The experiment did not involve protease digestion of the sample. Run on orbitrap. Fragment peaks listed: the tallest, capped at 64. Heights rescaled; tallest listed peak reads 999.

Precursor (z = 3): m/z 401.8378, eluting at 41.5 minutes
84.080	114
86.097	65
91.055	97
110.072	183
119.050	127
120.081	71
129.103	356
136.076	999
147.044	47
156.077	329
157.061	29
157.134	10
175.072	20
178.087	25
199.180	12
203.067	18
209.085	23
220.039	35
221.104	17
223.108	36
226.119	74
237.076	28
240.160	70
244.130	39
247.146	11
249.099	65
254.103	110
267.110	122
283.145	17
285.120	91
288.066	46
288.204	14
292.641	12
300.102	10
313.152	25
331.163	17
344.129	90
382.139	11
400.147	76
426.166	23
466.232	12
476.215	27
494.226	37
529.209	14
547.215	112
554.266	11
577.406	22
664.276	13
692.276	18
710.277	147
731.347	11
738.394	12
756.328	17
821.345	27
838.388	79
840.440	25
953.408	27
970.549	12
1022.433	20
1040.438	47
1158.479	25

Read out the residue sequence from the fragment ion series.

Precursor m/z 401.8378 at 3+ works out to 1202.492 Da neutral mass.

y ladder, read from the C-terminal end, beginning with water plus a proton (19.018):
y1 156.077: +137.059 = H
y2 285.120: +129.043 = E
y3 400.147: +115.027 = D
y4 547.215: +147.068 = F
y5 710.277: +163.062 = Y
y6 838.388: +128.111 = K
y7 953.408: +115.020 = D
y8 1040.438: +87.030 = S
The last y ion falls 163.06 short of MH+, which corresponds to Y

The peptide that matches is YSDKYFDEH, with a calculated mass of 1202.488 Da.

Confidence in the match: firm, 99%
Interpreted peaks: 84.080 -> K-17 immonium, 110.072 -> H immonium, 120.081 -> F immonium, 136.076 -> Y immonium, 156.077 -> y1, 175.072 -> internal SD-28, 203.067 -> internal SD, 223.108 -> a2, 244.130 -> internal DK, 267.110 -> y2-18, 285.120 -> y2, 313.152 -> internal SDK-18, 331.163 -> internal SDK, 382.139 -> y3-18, 400.147 -> y3, 426.166 -> internal YFD, 466.232 -> a4, 476.215 -> b4-18, 494.226 -> b4, 529.209 -> y4-18, 547.215 -> y4, 554.266 -> internal DKYF, 692.276 -> y5-18, 710.277 -> y5, 821.345 -> y6-17, 838.388 -> y6, 953.408 -> y7, 1022.433 -> y8-18, 1040.438 -> y8